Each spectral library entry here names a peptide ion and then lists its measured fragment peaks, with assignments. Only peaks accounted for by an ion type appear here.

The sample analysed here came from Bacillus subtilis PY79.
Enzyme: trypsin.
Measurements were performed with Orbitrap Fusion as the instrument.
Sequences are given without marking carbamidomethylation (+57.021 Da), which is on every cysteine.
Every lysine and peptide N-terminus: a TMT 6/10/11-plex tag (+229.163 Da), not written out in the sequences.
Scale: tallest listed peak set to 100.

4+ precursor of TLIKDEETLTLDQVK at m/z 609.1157
(101.071,6) [Q immonium] (102.055,2) [E immonium] (187.145,10) [int. TL-CO] (197.129,3) [int. TL-H2O] (215.140,6) [int. TL] (230.171,26) [intact tag]
(244.094,5) [int. DQ] (331.219,4) [b1+] (376.277,83) [y1+] (444.304,7) [b2+] (475.346,38) [y2+] (557.389,3) [b3+]
(585.392,7) [y3-H2O+] (586.379,18) [y3-NH3+] (603.405,19) [y3+] (701.407,6) [y4-NH3+] (718.432,25) [y4+] (831.517,6) [y5+]
(914.647,17) [b4+] (932.566,3) [y6+] (1029.675,48) [b5+] (1130.722,5) [a6+] (1158.718,38) [b6+] (1259.766,22) [a7+]
(1269.747,3) [b7-H2O+] (1287.758,94) [b7+] (1360.814,28) [a8+] (1370.795,58) [b8-H2O+] (1388.797,100) [b8+] (1473.898,23) [a9+]
(1483.882,11) [b9-H2O+] (1501.893,43) [b9+] (1574.946,8) [a10+] (1584.931,78) [b10-H2O+] (1602.941,33) [b10+] (1698.013,2) [b11-H2O+]
(1716.018,2) [b11+] (1813.038,3) [b12-H2O+] (1831.052,19) [b12+] (1959.109,3) [b13+]
Estimated confidence: very strong

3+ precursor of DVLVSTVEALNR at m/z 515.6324
(175.119,10) [y1+] (230.171,100) [intact tag] (272.136,8) [y2-NH3+] (289.163,5) [y2+] (345.198,16) [b1+] (402.248,10) [y3+]
(416.272,9) [a2+] (444.267,47) [b2+] (473.285,30) [y4+] (529.356,8) [a3+] (557.351,93) [b3+] (602.328,55) [y5+]
(656.420,23) [b4+] (701.397,17) [y6+] (725.442,23) [b5-H2O+] (743.453,10) [b5+] (802.444,10) [y7+] (826.490,18) [b6-H2O+]
(844.496,6) [b6+] (889.476,17) [y8+]
Estimated confidence: very strong